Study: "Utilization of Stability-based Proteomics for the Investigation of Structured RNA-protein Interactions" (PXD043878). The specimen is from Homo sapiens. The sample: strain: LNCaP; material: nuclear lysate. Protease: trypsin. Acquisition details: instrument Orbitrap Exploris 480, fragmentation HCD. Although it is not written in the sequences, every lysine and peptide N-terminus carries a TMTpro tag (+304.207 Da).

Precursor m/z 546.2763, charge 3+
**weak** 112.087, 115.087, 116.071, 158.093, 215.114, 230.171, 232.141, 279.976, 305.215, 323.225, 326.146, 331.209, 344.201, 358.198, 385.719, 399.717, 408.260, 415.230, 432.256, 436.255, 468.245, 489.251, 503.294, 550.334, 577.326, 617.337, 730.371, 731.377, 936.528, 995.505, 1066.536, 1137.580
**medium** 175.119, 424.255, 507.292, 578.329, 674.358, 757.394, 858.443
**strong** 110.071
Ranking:
- MAAHTM[Oxidation]GNATVGR [99%]
Mods: oxidation on M6
Formula: C60[13C]7H114N20[15N]2O21S2
Theoretical neutral mass: 1635.8146 Da
Share of listed intensity explained: 78%
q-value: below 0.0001
Protein match: Lamina-associated polypeptide 2, isoform alpha (TMPO, P42166)
Position in protein: 638-650
Fragment annotation:
110.071  Imm-H
112.087  Imm-R-NH3
158.093  y1-NH3
175.119  y1
215.114  y2-NH3
232.141  y2
305.215  tag ion
331.209  y3
358.198  b4^2
399.717  b5-H2O^2
408.260  a1
415.230  y4-NH3
432.256  y4
436.255  b1
503.294  y5
507.292  b2
550.334  a3
578.329  b3
617.337  y6
674.358  y7
757.394  y8-CH4SO
858.443  y9-CH4SO
995.505  y10-CH4SO
1066.536  y11-CH4SO
1137.580  y12-CH4SO